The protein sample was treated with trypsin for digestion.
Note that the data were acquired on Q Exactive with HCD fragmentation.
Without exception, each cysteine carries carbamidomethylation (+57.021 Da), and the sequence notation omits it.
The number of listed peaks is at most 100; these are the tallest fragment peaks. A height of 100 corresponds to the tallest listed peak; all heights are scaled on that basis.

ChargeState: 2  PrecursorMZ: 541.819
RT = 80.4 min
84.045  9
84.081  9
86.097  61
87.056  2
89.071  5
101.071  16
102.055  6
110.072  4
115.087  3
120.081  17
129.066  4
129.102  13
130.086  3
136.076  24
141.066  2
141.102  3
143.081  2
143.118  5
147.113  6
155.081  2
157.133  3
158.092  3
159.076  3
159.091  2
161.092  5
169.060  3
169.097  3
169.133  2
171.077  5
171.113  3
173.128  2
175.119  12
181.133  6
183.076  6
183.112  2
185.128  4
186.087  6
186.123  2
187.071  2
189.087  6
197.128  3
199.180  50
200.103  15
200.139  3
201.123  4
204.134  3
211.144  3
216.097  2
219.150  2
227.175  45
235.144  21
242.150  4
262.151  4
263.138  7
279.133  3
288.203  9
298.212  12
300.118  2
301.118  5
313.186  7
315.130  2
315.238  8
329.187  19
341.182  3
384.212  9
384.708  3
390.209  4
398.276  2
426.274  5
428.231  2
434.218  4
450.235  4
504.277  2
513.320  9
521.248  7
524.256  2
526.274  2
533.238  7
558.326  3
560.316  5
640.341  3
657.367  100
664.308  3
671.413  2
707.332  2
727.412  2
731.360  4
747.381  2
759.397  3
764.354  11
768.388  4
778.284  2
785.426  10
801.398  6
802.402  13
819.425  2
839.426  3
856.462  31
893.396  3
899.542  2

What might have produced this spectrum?
LLAQPGLQSR (90%) or LLAERPDIR (5%)
Another sequence also explains some of the peaks.

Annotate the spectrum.
imm. Q-NH3	84.045
imm. L/I	86.097
imm. Q	101.071
GL-CO internal	143.118
PG internal	155.081
LA-CO internal	157.133
y1-NH3	158.092
GL internal	171.113
y1	175.119
LA internal	185.128
a2	199.180
AQ internal	200.103
QS internal	216.097
b2	227.175
LQ internal	242.150
y2	262.151
b3	298.212
LAQ internal	313.186
y6++	329.187
y7-H2O++	384.212
y3	390.209
a4	398.276
b4	426.274
y5	560.316
y6-NH3	640.341
y6	657.367
y7	785.426
y8	856.462

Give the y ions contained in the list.
y1, y2, y3, y5, y6, y7 and y8.